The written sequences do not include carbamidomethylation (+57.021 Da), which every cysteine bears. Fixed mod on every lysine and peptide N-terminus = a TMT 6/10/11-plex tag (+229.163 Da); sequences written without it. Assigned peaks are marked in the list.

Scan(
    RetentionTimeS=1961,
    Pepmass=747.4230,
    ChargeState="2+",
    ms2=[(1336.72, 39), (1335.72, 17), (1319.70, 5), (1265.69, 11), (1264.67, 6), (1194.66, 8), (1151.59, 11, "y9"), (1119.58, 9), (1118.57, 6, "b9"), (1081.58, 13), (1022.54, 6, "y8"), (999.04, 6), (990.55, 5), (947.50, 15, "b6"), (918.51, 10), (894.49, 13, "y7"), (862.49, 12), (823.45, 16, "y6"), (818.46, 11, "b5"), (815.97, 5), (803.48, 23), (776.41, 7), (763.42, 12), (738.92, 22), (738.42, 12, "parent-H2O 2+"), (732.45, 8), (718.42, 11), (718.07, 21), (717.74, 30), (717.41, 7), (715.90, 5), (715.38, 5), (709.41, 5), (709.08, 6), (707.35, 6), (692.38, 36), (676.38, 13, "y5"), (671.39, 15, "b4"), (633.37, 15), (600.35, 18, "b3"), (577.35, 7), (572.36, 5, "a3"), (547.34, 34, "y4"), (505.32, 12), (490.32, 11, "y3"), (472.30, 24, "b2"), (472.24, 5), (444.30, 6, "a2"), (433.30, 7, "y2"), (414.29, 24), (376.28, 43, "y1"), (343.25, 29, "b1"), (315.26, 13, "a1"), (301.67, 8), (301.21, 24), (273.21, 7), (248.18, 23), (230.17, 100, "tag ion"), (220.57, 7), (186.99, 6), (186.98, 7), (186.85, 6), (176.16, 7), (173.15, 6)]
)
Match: LEQAFEGGGK
Posterior probability: 0.99
Elemental formula: C61[13C]8H110N14[15N]2O20 | Matched intensity: 44% | Cleavages seen: 9 of 9 | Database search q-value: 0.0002 | Protein: Polysaccharide deacetylase (E8L03_13045, A0ABX6NHU7) | Residues: 54-63 | Measured neutral mass: 1492.831 Da | Residues whose order the peaks leave open: none
Probably co-isolated: ALYDAVQEK, 2+, precursor 747.93. Ions: 414.29: b2 | 505.32: y2 | 577.35: b3 | 633.37: y3 | 692.38: b4 | 732.45: y4 | 763.42: b5 | 803.48: y5 | 862.49: b6 | 918.51: y6 | 990.55: b7 | 1081.58: y7 | 1119.58: b8 | 1194.66: y8

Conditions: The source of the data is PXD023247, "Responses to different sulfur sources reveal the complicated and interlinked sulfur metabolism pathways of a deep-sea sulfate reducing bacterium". Source species: Oceanidesulfovibrio marinus. Conditions of this sample: run type: fraction series; strain: CS1; material: cells. The proteins underwent trypsin digestion. Fragmentation was carried out by HCD, with Q Exactive Plus as the instrument.